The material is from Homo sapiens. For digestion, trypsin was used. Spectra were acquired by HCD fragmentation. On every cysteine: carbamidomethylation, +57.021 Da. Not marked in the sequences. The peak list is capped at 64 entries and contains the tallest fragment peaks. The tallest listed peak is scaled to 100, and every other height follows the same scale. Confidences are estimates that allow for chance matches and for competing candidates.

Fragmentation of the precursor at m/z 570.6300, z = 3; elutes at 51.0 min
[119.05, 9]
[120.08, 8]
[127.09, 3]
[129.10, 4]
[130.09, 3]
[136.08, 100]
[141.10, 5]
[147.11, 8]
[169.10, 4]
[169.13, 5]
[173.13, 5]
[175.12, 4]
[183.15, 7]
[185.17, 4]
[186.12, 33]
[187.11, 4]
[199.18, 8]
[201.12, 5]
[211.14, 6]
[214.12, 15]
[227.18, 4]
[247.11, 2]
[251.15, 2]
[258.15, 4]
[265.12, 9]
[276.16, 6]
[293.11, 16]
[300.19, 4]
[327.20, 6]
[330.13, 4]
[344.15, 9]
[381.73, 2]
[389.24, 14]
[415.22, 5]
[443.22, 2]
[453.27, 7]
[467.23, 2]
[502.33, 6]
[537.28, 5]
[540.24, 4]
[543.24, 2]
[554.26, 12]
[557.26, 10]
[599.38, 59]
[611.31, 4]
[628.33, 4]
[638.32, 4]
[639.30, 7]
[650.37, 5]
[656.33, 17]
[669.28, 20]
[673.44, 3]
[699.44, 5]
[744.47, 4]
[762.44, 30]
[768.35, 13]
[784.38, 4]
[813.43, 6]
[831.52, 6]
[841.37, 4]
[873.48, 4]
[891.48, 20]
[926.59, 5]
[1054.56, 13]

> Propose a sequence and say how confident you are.
1. NVLDDVYEYPILEK	near certain, 99%

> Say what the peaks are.
129.10 = y1-H2O+, 130.09 = y1-NH3+, 136.08 = imm. Y, 147.11 = y1+, 183.15 = PI-CO internal, 186.12 = a2+, 199.18 = IL-CO internal, 211.14 = PI internal, 214.12 = b2+, 227.18 = IL internal, 258.15 = y2-H2O+, 265.12 = YE-CO internal, 276.16 = y2+, 293.11 = YE internal, 300.19 = y5++, 327.20 = b3+, 330.13 = DDV internal, 344.15 = LDD internal, 381.73 = y6++, 389.24 = y3+, 443.22 = VLDD internal, 453.27 = PILE internal, 502.33 = y4+, 557.26 = b5+, 599.38 = y5+, 628.33 = a6+, 638.32 = b6-H2O+, 639.30 = b6-NH3+, 656.33 = b6+, 762.44 = y6+, 873.48 = y7-H2O+, 891.48 = y7+, 1054.56 = y8+

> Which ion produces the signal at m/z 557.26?
That peak, m/z 557.26, is b5+: the first 5 residues (NVLDD), charge 1+.

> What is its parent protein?
Rap guanine nucleotide exchange factor 5 (RAPGEF5, Q92565), residues 178 to 191.

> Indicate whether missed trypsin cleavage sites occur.
It has none.